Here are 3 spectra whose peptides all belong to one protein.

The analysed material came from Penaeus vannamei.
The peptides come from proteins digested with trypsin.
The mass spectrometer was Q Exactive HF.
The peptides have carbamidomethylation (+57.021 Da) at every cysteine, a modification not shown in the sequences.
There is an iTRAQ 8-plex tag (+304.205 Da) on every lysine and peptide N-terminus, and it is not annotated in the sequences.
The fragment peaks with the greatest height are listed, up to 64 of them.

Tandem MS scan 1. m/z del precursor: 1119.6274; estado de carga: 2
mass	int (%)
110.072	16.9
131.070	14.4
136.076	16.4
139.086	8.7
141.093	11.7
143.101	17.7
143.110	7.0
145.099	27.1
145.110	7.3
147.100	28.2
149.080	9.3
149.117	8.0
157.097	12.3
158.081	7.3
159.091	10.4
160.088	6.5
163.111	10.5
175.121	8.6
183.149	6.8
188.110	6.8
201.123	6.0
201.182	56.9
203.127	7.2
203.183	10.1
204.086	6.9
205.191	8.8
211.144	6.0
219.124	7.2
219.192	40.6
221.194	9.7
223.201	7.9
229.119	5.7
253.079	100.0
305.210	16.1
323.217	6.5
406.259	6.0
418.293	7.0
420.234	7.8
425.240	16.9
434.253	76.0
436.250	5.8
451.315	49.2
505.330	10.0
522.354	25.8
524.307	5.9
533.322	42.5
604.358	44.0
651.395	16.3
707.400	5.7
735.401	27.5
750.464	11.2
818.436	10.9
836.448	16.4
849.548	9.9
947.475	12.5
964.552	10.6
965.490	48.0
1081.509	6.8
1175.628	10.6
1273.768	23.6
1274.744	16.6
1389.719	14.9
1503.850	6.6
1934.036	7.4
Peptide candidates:
1. EVAMTEPLVDVVEAK (99%)
Annotation: 183.149 -> internal PL-CO | 201.123 -> internal VE-CO | 211.144 -> internal PL | 229.119 -> internal VE | 305.210 -> whole tag | 406.259 -> a1 | 425.240 -> internal PLVD | 434.253 -> b1 | 451.315 -> y1 | 505.330 -> a2 | 522.354 -> y2 | 524.307 -> internal PLVDV | 533.322 -> b2 | 604.358 -> b3 | 651.395 -> y3 | 707.400 -> a4 | 735.401 -> b4 | 750.464 -> y4 | 818.436 -> b5-H2O | 836.448 -> b5 | 947.475 -> b6-H2O | 964.552 -> y6 | 965.490 -> b6 | 1175.628 -> b8 | 1273.768 -> y9 | 1389.719 -> b10 | 1503.850 -> y11

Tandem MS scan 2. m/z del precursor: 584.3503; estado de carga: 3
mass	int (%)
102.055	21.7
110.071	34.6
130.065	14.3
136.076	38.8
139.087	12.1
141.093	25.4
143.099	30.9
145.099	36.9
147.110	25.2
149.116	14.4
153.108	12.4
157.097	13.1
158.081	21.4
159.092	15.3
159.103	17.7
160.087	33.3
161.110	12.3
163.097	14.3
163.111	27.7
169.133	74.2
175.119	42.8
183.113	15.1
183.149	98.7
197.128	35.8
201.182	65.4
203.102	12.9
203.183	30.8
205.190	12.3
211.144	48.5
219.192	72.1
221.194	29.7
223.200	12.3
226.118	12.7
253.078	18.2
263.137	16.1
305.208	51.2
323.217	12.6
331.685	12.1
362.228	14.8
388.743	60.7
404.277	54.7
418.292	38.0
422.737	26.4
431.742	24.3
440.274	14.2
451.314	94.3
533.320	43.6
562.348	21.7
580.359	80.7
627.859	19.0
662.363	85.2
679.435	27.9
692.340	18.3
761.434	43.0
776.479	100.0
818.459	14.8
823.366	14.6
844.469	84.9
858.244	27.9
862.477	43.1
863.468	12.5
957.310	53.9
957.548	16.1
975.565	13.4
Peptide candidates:
1. VEEVTLPVEK (99%)
Annotation: 102.055 -> imm(E) | 388.743 -> y4++ | 404.277 -> b1 | 451.314 -> y1 | 533.320 -> b2 | 562.348 -> y2-H2O | 580.359 -> y2 | 662.363 -> b3 | 679.435 -> y3 | 761.434 -> b4 | 776.479 -> y4 | 844.469 -> b5-H2O | 862.477 -> b5 | 957.548 -> b6-H2O | 975.565 -> b6

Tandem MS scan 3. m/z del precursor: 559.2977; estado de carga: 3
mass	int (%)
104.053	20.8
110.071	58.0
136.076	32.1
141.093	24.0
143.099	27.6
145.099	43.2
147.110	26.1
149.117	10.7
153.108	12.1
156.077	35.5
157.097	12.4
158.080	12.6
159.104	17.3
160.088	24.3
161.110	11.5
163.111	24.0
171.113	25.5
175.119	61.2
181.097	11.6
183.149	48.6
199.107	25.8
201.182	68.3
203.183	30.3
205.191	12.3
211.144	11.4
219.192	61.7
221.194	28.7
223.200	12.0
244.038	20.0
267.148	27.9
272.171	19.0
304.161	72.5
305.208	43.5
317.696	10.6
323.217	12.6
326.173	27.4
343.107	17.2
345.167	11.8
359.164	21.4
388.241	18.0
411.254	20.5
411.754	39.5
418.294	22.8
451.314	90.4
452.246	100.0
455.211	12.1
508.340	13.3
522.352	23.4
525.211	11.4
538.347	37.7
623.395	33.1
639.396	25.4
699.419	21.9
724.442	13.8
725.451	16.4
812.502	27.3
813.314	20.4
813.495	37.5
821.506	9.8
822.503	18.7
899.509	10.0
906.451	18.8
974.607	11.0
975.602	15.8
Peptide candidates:
1. M(ox)PIDEMTSK (98%)
Annotation: 104.053 -> imm(M) | 305.208 -> whole tag | 451.314 -> y1 | 452.246 -> b1 | 538.347 -> y2 | 639.396 -> y3 | 906.451 -> b5

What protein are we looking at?
type I protein arginine methyltransferase (C7M84_000925, A0A423TV72).

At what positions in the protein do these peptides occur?
MPIDEMTSK (13-21), VEEVTLPVEK (117-126), EVAMTEPLVDVVEAK (200-214).

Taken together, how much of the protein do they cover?
10% of the sequence (34 out of 342 residues).